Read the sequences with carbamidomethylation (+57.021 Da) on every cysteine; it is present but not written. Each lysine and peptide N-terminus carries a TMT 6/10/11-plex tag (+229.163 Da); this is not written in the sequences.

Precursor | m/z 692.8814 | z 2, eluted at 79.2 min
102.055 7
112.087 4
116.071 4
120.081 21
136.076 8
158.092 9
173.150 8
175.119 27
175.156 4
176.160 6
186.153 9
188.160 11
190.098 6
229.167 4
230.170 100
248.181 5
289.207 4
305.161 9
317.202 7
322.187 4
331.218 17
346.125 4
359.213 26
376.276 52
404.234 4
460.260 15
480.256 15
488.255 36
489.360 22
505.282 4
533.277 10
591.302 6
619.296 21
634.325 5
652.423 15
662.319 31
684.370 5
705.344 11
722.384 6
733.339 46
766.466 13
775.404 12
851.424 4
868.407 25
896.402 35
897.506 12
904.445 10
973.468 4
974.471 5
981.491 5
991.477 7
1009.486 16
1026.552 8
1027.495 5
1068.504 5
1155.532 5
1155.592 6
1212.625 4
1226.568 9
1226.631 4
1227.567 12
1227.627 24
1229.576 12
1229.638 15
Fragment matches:
imm E	102.055
imm Y	136.076
whole tag	230.170
a1	331.218
b1	359.213
y1	376.276
a2	460.260
b2	488.255
y2	489.360
a3	591.302
b3	619.296
y3	652.423
prec-NH3^2+	684.370
a4	705.344
b4	733.339
y4	766.466
a5	868.407
b5	896.402
y5	897.506
a6	981.491
b6-H2O	991.477
b6	1009.486
y6	1026.552
Top hit: EEMNYIK [99%]
Modified residues: only the fixed ones | Molecular formula: C56[13C]8H103N11[15N]2O18S | Theoretical neutral mass: 1383.7474 Da | Matched intensity: 59% | Bonds covered: 6 of 6 | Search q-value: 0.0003 | Protein: Myocardial zonula adherens protein (Myzap, Q3UIJ9) | Measured neutral mass: 1383.748 Da | Order not fixed by the main ion series: none

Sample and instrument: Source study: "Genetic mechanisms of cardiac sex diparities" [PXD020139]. The sample was taken from Mus musculus. The sample: material: heart; mixed conditions: sexes and strains or genotypes in one TMT set; fraction: 3. Digested with trypsin. Run on Q Exactive HF, fragmented with HCD.